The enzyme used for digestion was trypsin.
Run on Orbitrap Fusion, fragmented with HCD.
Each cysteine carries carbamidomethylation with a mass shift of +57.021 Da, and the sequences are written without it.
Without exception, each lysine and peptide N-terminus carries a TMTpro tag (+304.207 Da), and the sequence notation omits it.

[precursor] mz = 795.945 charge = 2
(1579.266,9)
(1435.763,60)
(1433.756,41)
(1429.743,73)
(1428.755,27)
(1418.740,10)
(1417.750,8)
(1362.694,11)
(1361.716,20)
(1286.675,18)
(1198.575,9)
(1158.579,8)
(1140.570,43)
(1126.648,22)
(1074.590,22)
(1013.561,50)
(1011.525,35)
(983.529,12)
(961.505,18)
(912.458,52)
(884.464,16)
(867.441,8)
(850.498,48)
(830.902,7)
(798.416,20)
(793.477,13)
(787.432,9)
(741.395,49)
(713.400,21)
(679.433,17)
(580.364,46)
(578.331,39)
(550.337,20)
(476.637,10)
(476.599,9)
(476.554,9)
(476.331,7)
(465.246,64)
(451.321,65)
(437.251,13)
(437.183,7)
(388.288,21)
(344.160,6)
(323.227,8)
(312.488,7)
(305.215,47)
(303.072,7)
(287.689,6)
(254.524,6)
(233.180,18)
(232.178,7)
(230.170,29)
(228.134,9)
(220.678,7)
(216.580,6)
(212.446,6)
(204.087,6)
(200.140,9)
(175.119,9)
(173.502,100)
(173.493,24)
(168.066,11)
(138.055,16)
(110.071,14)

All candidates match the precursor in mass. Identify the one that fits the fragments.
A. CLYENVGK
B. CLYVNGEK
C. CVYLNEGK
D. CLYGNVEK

Result: D, CLYGNVEK. Totals of matched b and y ions: 8 for A, 10 for B, 4 for C and 14 for D.

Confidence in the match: very strong
Matched peaks: cleaved tag = 305.215 | a1 = 437.251 | y1 = 451.321 | b1 = 465.246 | a2 = 550.337 | b2 = 578.331 | y2 = 580.364 | y3 = 679.433 | a3 = 713.400 | b3 = 741.395 | precursor-NH3(2+) = 787.432 | y4 = 793.477 | b4 = 798.416 | y5 = 850.498 | a5 = 884.464 | b5 = 912.458 | a6 = 983.529 | b6 = 1011.525 | y6 = 1013.561 | y7 = 1126.648 | b7 = 1140.570